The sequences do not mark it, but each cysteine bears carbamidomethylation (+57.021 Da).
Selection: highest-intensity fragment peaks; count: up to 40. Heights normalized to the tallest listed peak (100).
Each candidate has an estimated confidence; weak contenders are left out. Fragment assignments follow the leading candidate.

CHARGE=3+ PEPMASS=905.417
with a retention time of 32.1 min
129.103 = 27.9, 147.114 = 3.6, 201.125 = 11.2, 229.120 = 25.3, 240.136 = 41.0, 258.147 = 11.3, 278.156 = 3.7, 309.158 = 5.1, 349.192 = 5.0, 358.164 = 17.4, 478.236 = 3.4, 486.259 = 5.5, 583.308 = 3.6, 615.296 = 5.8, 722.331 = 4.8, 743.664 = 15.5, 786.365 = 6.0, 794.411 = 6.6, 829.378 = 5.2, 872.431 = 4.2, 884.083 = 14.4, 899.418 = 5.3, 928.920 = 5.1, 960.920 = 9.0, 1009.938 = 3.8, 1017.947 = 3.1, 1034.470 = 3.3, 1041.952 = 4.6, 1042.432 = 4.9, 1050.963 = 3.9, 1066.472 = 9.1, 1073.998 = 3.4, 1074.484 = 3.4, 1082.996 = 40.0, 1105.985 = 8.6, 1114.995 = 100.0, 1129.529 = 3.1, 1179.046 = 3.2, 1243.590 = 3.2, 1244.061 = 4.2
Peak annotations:
147.11	y1 +K
278.16	y2 +M
349.19	y3 +A
478.24	y4 +E
615.30	y5 +H
872.43	y7 +KE
1129.53	y9 +EQ
960.92	y16(2+)
1017.95	y17(2+) +N
1066.47	y18(2+) +P
1115.00	y19(2+) +P
1179.05	y20(2+) +K
786.37	y20(3+)
829.38	y21(3+) +E
229.12	b2 +VE
358.16	b3 +E
486.26	b4 +K
583.31	b5 +P
794.41	b7 +PN
129.10	y1-H2O
928.92	y16-CH4SO(2+)
1034.47	y18-CH4SO(2+)
1083.00	y19-CH4SO(2+)
1105.99	y19-H2O(2+)
1041.95	b18-NH3(2+)
201.13	a2
884.08	prec-CH4SO(3+)
899.42	prec-H2O(3+)
240.14	int(EK-H2O)
258.15	int(EK)
309.16	int(PPN)
Possible identities: {"VEEKPPNPMEGM[Oxidation]TEEQKEHEAMK": "55%", "VEEKPPNPM[Oxidation]EGMTEEQKEHEAMK": "45%"}
The doubt is over which residue is modified.
Source protein: Chaperone Ric-8A (RIC8A, Q9NPQ8) | Position in protein: 460-482 | Organism: Homo sapiens | Observed mass: 2713.229 Da

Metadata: The biological material was derived from Homo sapiens. The proteins were cleaved with trypsin. Tandem mass spectra were obtained by HCD.